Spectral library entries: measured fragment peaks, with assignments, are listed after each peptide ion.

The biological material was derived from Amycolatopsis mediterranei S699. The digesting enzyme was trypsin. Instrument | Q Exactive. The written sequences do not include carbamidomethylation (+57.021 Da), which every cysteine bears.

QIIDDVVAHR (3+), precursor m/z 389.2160
MZ=84.045|INT=14.3 (immonium Q-NH3) / MZ=84.081|INT=3.3 / MZ=86.097|INT=100.0 (immonium L/I) / MZ=101.060|INT=2.6 /
MZ=101.071|INT=9.9 (a1) / MZ=109.065|INT=7.4 / MZ=110.071|INT=7.9 (immonium H) / MZ=120.081|INT=10.4 /
MZ=123.081|INT=2.4 / MZ=127.075|INT=2.9 / MZ=129.066|INT=5.9 / MZ=129.102|INT=11.3 /
MZ=143.118|INT=10.4 / MZ=147.113|INT=5.6 / MZ=157.133|INT=2.5 / MZ=169.085|INT=33.7 /
MZ=175.118|INT=35.6 (y1) / MZ=185.164|INT=7.5 / MZ=196.145|INT=6.3 / MZ=197.128|INT=23.7 /
MZ=210.025|INT=8.9 / MZ=214.154|INT=12.3 (a2) / MZ=224.139|INT=6.6 (b2-H2O) / MZ=225.123|INT=2.4 (b2-NH3) /
MZ=229.119|INT=3.5 (int ID) / MZ=231.061|INT=5.1 (int DD) / MZ=233.164|INT=2.6 / MZ=241.645|INT=5.7 (y4²⁺) /
MZ=253.166|INT=3.0 / MZ=262.189|INT=3.4 / MZ=270.192|INT=2.8 / MZ=286.150|INT=3.4 /
MZ=303.176|INT=9.1 / MZ=310.675|INT=2.7 / MZ=312.175|INT=13.3 (y2) / MZ=330.127|INT=2.6 (int DDV) /
MZ=337.219|INT=2.9 (b3-H2O) / MZ=344.145|INT=7.1 (int IDD) / MZ=383.213|INT=51.2 (y3) / MZ=406.205|INT=9.4 (y7²⁺) /
MZ=410.286|INT=2.4 / MZ=416.260|INT=20.8 / MZ=438.281|INT=26.9 / MZ=452.247|INT=2.8 (b4-H2O) /
MZ=482.282|INT=43.0 (y4) / MZ=493.257|INT=6.1 / MZ=519.293|INT=2.9 (y9²⁺) / MZ=523.369|INT=9.1 /
MZ=526.314|INT=2.6 / MZ=527.292|INT=13.9 / MZ=544.320|INT=14.3 / MZ=551.366|INT=22.6 /
MZ=567.275|INT=34.3 (b5-H2O) / MZ=581.349|INT=7.4 (y5) / MZ=594.402|INT=2.9 / MZ=598.328|INT=2.4 /
MZ=615.352|INT=8.6 / MZ=620.345|INT=2.6 / MZ=622.402|INT=10.0 / MZ=663.362|INT=7.8 /
MZ=666.347|INT=11.2 (b6-H2O) / MZ=696.375|INT=8.3 (y6) / MZ=750.456|INT=6.6 / MZ=811.406|INT=11.6 (y7)
Confidence: very high

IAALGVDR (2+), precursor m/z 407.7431
MZ=69.070|INT=4.3 / MZ=70.066|INT=24.8 / MZ=72.081|INT=30.5 (immonium V) / MZ=74.061|INT=8.8 /
MZ=84.045|INT=4.1 / MZ=84.081|INT=6.7 / MZ=86.097|INT=100.0 (immonium L/I) / MZ=87.056|INT=1.7 /
MZ=88.040|INT=2.5 (immonium D) / MZ=101.071|INT=3.1 / MZ=102.055|INT=4.6 / MZ=110.071|INT=6.2 /
MZ=112.087|INT=1.6 (immonium R-NH3) / MZ=115.087|INT=1.6 / MZ=120.081|INT=12.0 / MZ=127.087|INT=2.6 /
MZ=129.102|INT=7.4 / MZ=130.086|INT=1.9 / MZ=136.076|INT=4.3 / MZ=143.118|INT=3.9 /
MZ=147.112|INT=3.1 / MZ=155.081|INT=2.4 / MZ=157.133|INT=26.0 (a2) / MZ=158.092|INT=1.8 (y1-NH3) /
MZ=171.149|INT=2.9 / MZ=173.129|INT=1.8 / MZ=175.119|INT=19.9 (y1) / MZ=178.053|INT=5.8 /
MZ=180.048|INT=3.8 / MZ=185.128|INT=27.3 (b2) / MZ=185.165|INT=2.4 / MZ=197.129|INT=2.8 /
MZ=201.123|INT=5.0 / MZ=208.824|INT=2.0 / MZ=210.025|INT=1.5 / MZ=211.144|INT=2.3 /
MZ=214.155|INT=1.9 / MZ=215.139|INT=3.9 / MZ=229.120|INT=2.0 / MZ=242.149|INT=1.8 (int ALG) /
MZ=256.165|INT=10.7 (b3) / MZ=268.130|INT=2.6 / MZ=273.119|INT=1.7 (y2-NH3) / MZ=312.178|INT=5.4 /
MZ=326.854|INT=2.2 / MZ=361.220|INT=1.8 / MZ=376.728|INT=2.4 / MZ=389.212|INT=1.6 (y3) /
MZ=429.209|INT=1.7 (y4-NH3) / MZ=441.249|INT=2.5 / MZ=446.235|INT=21.2 (y4) / MZ=449.214|INT=1.4 /
MZ=472.325|INT=2.1 / MZ=477.259|INT=1.6 / MZ=489.778|INT=5.6 / MZ=490.268|INT=3.9 /
MZ=539.318|INT=1.9 / MZ=548.281|INT=2.3 / MZ=559.319|INT=10.9 (y5) / MZ=561.295|INT=2.4 /
MZ=587.350|INT=6.2 / MZ=630.355|INT=28.4 (y6) / MZ=701.393|INT=12.8 (y7) / MZ=716.391|INT=1.9
Confidence: very high